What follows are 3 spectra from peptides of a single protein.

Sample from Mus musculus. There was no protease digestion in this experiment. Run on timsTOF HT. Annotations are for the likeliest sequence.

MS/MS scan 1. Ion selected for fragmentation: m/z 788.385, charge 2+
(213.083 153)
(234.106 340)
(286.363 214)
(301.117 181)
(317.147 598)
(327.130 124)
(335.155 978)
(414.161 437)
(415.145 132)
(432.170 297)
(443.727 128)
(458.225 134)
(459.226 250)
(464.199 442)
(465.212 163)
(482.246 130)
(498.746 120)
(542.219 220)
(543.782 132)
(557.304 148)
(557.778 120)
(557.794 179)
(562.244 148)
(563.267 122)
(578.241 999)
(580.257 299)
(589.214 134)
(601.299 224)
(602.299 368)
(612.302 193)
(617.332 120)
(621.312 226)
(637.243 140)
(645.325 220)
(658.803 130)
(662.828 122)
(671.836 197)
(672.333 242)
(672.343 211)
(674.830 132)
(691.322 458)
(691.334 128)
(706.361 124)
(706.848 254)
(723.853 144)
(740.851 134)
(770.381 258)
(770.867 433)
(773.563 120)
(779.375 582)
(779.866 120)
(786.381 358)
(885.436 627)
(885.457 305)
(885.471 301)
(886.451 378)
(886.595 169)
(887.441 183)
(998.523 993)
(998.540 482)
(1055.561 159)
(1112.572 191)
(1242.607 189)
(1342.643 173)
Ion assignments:
234.106	y2
335.155	y3
464.199	y4
578.241	y5
691.322	y6
601.299	b5
786.381	b7
885.436	b8
998.523	b9
1112.572	b10
621.312	b11^2+
1342.643	b12
671.836	b12^2+
317.147	y3-H2O
612.302	b11-H2O^2+
662.828	b12-H2O^2+
706.848	b13-NH3^2+
779.375	parent-H2O^2+
779.866	parent-NH3^2+
432.170	internal NETS
458.225	internal INET
672.333	b12^2+ 13C
672.343	b12^2+ 13C
Peptide: VETRDGQVINETSQ
Certainty: confident

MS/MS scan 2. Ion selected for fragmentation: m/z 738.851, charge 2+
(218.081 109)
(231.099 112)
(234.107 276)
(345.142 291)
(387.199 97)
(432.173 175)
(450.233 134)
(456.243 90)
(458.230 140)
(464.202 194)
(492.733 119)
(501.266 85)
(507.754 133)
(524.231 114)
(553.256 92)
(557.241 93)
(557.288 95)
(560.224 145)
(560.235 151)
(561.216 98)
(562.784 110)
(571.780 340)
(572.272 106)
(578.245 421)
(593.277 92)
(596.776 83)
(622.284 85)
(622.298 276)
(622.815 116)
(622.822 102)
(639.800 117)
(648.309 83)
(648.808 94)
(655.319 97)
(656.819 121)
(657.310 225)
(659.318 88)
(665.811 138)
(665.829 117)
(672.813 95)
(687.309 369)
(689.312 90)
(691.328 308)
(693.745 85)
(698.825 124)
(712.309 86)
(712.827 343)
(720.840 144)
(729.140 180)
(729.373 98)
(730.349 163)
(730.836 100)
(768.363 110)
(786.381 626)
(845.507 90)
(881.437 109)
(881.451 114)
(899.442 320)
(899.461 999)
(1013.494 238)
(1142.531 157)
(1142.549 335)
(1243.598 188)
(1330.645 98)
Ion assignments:
234.107	y2
464.202	y4
578.245	y5
691.328	y6
231.099	b2
387.199	b3
687.309	b6
786.381	b7
899.461	b8
450.233	b8^2+
1013.494	b9
1142.549	b10
571.780	b10^2+
1243.598	b11
622.298	b11^2+
1330.645	b12
665.811	b12^2+
560.235	y5-H2O
561.216	y5-NH3
768.363	b7-H2O
881.451	b8-H2O
656.819	b12-H2O^2+
657.310	b12-NH3^2+
659.318	a6
730.349	parent-NH3^2+
345.142	internal NET
432.173	internal NETS
458.230	internal INET
Peptide: ETRDGQVINETSQ
Certainty: confident

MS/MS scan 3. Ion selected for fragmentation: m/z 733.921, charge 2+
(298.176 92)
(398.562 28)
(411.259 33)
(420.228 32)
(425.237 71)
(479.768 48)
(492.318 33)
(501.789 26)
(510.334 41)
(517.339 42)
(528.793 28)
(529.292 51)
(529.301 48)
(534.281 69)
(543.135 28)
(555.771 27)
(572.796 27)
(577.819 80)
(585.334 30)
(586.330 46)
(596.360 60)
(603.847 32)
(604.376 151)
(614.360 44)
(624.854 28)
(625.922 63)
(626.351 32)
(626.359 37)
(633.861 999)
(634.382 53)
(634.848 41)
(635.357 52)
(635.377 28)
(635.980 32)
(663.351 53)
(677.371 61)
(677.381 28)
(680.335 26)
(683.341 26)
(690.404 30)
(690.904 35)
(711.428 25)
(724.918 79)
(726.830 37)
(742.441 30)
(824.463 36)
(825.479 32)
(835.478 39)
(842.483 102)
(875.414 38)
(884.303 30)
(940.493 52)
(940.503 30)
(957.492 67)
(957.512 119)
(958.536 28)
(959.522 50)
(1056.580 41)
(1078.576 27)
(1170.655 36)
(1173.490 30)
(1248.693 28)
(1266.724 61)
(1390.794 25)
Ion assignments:
517.339	y4
604.376	y5
842.483	y7
957.512	y8
1056.580	y9
528.793	y9^2+
585.334	y10^2+
1266.724	y11
633.861	y11^2+
690.404	y12^2+
298.176	b3
411.259	b4
510.334	b5
1078.576	b10
940.493	y8-NH3
1248.693	y11-H2O
624.854	y11-H2O^2+
492.318	b5-H2O
724.918	parent-H2O^2+
425.237	internal PLVD
690.904	y12^2+ 13C
Peptide: SLPLVDTHSKRTL
Certainty: confident

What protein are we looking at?
Vimentin (Vim, P20152).

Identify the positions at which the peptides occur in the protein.
SLPLVDTHSKRTL (430-442), VETRDGQVINETSQ (447-460), ETRDGQVINETSQ (448-460).

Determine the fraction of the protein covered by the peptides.
They cover 27 of 466 residues (6%).